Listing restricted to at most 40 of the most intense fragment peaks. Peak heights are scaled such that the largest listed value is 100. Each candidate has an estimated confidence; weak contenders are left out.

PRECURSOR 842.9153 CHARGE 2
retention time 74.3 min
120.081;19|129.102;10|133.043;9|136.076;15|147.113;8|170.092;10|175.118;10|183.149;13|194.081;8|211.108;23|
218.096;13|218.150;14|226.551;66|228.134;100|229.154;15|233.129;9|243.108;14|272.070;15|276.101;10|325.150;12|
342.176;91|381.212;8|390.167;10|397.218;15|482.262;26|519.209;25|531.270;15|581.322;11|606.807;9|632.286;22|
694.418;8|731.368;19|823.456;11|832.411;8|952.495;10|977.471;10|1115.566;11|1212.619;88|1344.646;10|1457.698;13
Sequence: VQNMPYEEIVTYAK, secure
Calculated monoisotopic mass: 1683.8178 Da; Bonds covered: 12 of 13; Source protein: Pyridoxal 5'-phosphate synthase subunit PdxS (pdxS, A0ABX5QT63); Measured neutral mass: 1683.816 Da; Order not shown by the fragments: V1-Q2
Annotation: 228.134: b2+, 342.176: b3+, 1212.619: y10+, 482.262: y4+, 519.209: int(PYEE), 211.108: b2-NH3+, 136.076: imm. Y, 243.108: int(QN), 218.150: y2+, 1457.698: y12+, 325.150: b3-NH3+, 823.456: y7+, 1115.566: y9+, 581.322: y5+, 952.495: y8+, 390.167: int(PYE), 129.102: y1-H2O+, 606.807: y10++, 381.212: y3+, 147.113: y1+, 694.418: y6+

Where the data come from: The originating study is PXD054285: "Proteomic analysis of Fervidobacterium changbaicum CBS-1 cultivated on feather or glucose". Sampled organism(s): Fervidobacterium changbaicum. Experimental condition: strain: CBS-1; genome: CP026721. The enzyme used for digestion was trypsin. Measured on Orbitrap Exploris 480.